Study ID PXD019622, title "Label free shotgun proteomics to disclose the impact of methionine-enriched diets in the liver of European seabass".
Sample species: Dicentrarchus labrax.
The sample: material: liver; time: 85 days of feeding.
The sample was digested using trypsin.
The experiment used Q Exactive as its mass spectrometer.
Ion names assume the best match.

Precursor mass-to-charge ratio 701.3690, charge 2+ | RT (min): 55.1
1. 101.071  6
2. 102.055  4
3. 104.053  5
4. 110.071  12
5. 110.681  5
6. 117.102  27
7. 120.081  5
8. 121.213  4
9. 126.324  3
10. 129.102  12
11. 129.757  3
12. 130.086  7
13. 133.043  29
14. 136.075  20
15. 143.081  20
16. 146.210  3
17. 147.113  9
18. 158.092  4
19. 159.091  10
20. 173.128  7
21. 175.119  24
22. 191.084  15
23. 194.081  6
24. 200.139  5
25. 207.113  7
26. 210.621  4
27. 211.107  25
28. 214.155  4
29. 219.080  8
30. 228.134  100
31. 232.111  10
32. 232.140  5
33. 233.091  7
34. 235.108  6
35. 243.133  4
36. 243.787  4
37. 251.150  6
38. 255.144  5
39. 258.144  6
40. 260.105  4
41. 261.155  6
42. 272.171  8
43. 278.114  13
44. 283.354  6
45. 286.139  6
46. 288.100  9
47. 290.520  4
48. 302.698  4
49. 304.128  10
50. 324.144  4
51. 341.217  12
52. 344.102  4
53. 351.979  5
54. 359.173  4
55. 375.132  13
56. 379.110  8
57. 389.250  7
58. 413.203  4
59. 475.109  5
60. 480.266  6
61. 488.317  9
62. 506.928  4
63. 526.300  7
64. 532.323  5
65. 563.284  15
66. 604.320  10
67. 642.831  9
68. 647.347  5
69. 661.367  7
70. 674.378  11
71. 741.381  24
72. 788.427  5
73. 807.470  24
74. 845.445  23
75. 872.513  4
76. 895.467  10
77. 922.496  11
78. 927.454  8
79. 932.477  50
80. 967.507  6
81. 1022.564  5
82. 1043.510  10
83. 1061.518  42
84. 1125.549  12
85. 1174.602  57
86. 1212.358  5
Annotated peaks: 175.12 -> y1 +R, 389.25 -> y3 +TL, 488.32 -> y4 +V, 674.38 -> y6 +GE, 788.43 -> y7 +N, 845.45 -> y8 +G, 932.48 -> y9 +S, 1061.52 -> y10 +E, 1174.60 -> y11 +I, 228.13 -> b2 +VQ, 341.22 -> b3 +I, 158.09 -> y1-17, 1043.51 -> y10-18, 642.83 -> y12-18^2, 211.11 -> b2-17, 200.14 -> a2, 243.13 -> int. IE, 286.14 -> int. GEV, 101.07 -> immonium Q, 102.06 -> immonium E
ID: VQIESGNGEVTLR
Confidence: almost certain
Other contenders: none close
Formula: C58H100N18O22
Mass error: -1.8 ppm
Share of listed intensity explained: 43%
Observed mass: 1400.723 Da
Order taken from the database: V1-Q2, G8-E9, T11-L12
Likely co-fragmented peptide: SMC[Carbamidomethyl]VDPAIHLEK (2+), giving 147.11 -> y1, 219.08 -> b2, 379.11 -> b3, 526.30 -> y4, 807.47 -> y7, 922.50 -> y8